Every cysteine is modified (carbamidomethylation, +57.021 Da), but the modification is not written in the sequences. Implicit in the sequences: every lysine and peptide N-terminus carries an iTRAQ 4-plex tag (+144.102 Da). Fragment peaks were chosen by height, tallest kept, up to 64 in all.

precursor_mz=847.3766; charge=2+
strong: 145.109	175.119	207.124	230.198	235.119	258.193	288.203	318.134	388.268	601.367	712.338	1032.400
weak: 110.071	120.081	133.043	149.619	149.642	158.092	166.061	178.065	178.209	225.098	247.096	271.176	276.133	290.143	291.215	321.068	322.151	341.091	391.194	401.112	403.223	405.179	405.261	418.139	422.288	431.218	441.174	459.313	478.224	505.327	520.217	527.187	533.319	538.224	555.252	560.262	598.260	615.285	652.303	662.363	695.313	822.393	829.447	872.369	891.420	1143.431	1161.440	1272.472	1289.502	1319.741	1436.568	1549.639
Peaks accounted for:
110.071,Imm-H
120.081,Imm-F
133.043,Imm-C(cam)
145.109,tag ion
158.092,y1-NH3
175.119,y1
207.124,internal PH-CO
225.098,internal HS
230.198,a1
235.119,internal PH
258.193,b1
276.133,internal FQ
290.143,y2
321.068,internal CC
322.151,internal PHS
391.194,y3
405.179,internal FQE
405.261,b2
418.139,internal QEC
441.174,internal HSTD
478.224,y4
505.327,a3
533.319,b3
538.224,internal PHSTD
598.260,y5-NH3
615.285,y5
662.363,b4
695.313,y6-NH3
712.338,y6
822.393,b5
872.369,y7
1032.400,y8
1143.431,y9-H2O
1161.440,y9
1272.472,y10-NH3
1289.502,y10
1436.568,y11
Candidate: LFQECCPHSTDR (99%)
Error: -4.9 ppm
Neutral mass: 1692.739 Da
Order not shown by the fragments: none

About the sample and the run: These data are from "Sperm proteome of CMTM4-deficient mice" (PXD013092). The analysed material came from Mus musculus. Experimental condition: material: sperm; itraq mix: Cmtm4 knockout and wild type. The protein sample was treated with trypsin for digestion. Instrument used: Q Exactive.